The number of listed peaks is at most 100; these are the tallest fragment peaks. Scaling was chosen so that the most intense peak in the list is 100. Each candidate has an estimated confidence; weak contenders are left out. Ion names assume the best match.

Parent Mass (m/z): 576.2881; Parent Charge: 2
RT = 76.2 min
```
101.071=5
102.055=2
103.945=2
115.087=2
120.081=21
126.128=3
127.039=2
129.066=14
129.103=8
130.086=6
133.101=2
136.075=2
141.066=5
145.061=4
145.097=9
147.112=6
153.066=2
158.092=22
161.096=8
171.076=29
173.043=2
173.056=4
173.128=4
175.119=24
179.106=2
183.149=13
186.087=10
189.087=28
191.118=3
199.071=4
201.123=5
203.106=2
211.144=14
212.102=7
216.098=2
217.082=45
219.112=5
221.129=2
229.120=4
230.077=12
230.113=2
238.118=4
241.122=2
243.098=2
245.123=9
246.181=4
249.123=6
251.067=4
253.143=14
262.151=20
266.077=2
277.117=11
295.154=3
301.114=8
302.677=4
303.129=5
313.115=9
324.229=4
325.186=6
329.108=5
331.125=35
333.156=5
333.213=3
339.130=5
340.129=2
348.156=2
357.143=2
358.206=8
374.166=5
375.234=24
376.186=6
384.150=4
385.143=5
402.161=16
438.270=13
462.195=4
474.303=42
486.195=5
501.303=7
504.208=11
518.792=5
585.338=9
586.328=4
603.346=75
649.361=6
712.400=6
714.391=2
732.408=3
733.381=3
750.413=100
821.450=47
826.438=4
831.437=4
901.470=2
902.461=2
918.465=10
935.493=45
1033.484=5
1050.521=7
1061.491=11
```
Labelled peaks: 102.055 is immonium E | 120.081 is immonium F | 158.092 is y(1)-NH3 | 173.128 is internal LS-CO | 175.119 is y(1) | 186.087 is internal NA | 189.087 is a(2) | 191.118 is internal AF-CO | 199.071 is b(2)-H2O | 201.123 is internal LS | 217.082 is b(2) | 219.112 is internal AF | 229.120 is internal EV | 230.077 is internal DN | 245.123 is y(2)-NH3 | 249.123 is internal FE-CO | 262.151 is y(2) | 277.117 is internal FE | 301.114 is internal DNA | 303.129 is a(3) | 313.115 is b(3)-H2O | 331.125 is b(3) | 333.156 is internal NAF | 348.156 is internal AFE | 358.206 is y(3)-NH3 | 374.166 is a(4) | 375.234 is y(3) | 376.186 is internal FEV | 384.150 is b(4)-H2O | 402.161 is b(4) | 462.195 is internal NAFE | 474.303 is y(4) | 585.338 is y(5)-H2O | 603.346 is y(5) | 732.408 is y(6)-H2O | 733.381 is y(6)-NH3 | 750.413 is y(6) | 821.450 is y(7) | 918.465 is y(8)-NH3 | 935.493 is y(8) | 1033.484 is y(9)-NH3 | 1050.521 is y(9)
Suggested sequence: TDNAFEVLSR (0.99)
Molecular formula: C49H78N14O18; Calculated monoisotopic mass: 1150.5619 Da; Bond coverage: 9 of 9; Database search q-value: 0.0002; Protein match: Uncharacterized protein (D9Q98_008180, A0A9D4YSZ8); Position in protein: 6-15; Precursor neutral mass: 1150.562 Da; Order not fixed by the main ion series: none

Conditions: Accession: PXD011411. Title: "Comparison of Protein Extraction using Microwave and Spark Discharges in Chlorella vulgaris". Sample: Chlorella vulgaris. Sample details: material: whole cells; treatment: spark discharge; extract: pellet; time: directly processed. Digestion was done with trypsin. Acquired on Q Exactive with HCD.